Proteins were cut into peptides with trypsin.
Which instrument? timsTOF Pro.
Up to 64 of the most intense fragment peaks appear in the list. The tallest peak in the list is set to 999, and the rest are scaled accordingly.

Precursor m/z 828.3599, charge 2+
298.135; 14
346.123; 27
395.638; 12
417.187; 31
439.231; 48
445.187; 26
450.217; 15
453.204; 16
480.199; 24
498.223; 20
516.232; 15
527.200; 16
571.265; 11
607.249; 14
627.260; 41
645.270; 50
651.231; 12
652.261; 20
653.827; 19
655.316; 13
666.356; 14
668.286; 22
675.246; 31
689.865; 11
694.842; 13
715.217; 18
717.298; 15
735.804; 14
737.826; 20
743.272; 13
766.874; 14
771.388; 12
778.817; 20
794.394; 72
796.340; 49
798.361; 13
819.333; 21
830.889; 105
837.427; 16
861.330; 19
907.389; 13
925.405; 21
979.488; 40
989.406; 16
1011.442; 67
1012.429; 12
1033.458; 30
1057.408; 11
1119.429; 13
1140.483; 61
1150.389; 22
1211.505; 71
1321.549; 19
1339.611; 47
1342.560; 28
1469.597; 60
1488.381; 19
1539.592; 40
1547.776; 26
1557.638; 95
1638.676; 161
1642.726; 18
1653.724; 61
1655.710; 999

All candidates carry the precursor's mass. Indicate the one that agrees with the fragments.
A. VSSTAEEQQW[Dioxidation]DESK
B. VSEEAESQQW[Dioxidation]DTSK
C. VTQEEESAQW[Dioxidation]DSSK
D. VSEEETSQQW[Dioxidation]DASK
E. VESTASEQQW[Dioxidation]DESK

Option B: VSEEAESQQW[Dioxidation]DTSK. Count of matched b and y ions: 2 for A, 11 for B, 1 for C, 4 for D and 1 for E.

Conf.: 90%
Assignments:
450.217  y4
668.286  y5
796.340  y6
1011.442  y8
1140.483  y9
1211.505  y10
1469.597  y12
778.817  y13(2+)
445.187  b4
516.232  b5
645.270  b6
907.389  y7-NH3
1539.592  y13-NH3
298.135  b3-H2O
498.223  b5-H2O
627.260  b6-H2O
346.123  int. SEE